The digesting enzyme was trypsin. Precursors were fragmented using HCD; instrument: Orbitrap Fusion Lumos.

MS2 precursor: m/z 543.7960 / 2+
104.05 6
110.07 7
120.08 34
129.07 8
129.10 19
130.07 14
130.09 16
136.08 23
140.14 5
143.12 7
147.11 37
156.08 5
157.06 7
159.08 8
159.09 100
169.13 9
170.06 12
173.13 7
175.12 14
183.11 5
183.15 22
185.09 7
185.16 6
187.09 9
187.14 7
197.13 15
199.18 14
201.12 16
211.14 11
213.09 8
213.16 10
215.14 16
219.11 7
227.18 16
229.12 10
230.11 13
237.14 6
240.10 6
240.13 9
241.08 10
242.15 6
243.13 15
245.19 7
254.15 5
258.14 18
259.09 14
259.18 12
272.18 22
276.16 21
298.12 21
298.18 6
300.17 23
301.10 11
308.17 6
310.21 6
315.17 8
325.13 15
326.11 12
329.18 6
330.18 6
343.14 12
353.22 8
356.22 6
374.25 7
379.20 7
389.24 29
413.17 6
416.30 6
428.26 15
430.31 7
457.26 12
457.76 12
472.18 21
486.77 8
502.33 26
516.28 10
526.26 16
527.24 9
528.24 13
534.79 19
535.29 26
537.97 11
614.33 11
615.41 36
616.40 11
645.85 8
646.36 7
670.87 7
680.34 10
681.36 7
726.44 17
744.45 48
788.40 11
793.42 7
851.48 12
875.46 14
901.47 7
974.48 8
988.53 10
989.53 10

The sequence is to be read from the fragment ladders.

The precursor at m/z 543.7960, charge 2+, has a neutral mass of 1085.577 Da.

y-ion ladder, read starting at the C-terminus, from H2O plus a proton (19.018):
y1 147.11: +128.09 = K
y2 276.16: +129.05 = E
y3 389.24: +113.08 = L/I
y4 502.33: +113.09 = L/I
y5 615.41: +113.08 = L/I
y6 744.45: +129.04 = E
From the final y ion to the full peptide (MH+): 342.13 = a gap (residues unknown)

The b series is read from the N-terminus and starts from a proton (1.007):
b1 157.06: +156.05 = Q with the terminal +27.99
b2 343.14: +186.08 = W
b3 472.18: +129.04 = E

(+27.99)-QWELLLEK is the matched peptide, and its calculated mass is 1085.576 Da. Caveat: nothing in these steps tells L from I.

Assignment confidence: 0.85
Explained peaks: a(1) = 129.07 | y(1)-H2O = 129.10 | y(1)-NH3 = 130.09 | y(1) = 147.11 | b(1) = 157.06 | immonium W = 159.09 | y(2)-H2O = 258.14 | y(2) = 276.16 | b(2)-H2O = 325.13 | b(2)-NH3 = 326.11 | b(2) = 343.14 | int ELL = 356.22 | y(3) = 389.24 | y(7)-NH3(2+) = 457.26 | y(7)-NH3(2+) isotope = 457.76 | b(3) = 472.18 | y(4) = 502.33 | p-H2O(2+) = 534.79 | y(5) = 615.41 | b(5)-H2O = 680.34 | y(6)-H2O = 726.44 | y(6) = 744.45 | b(6)-H2O = 793.42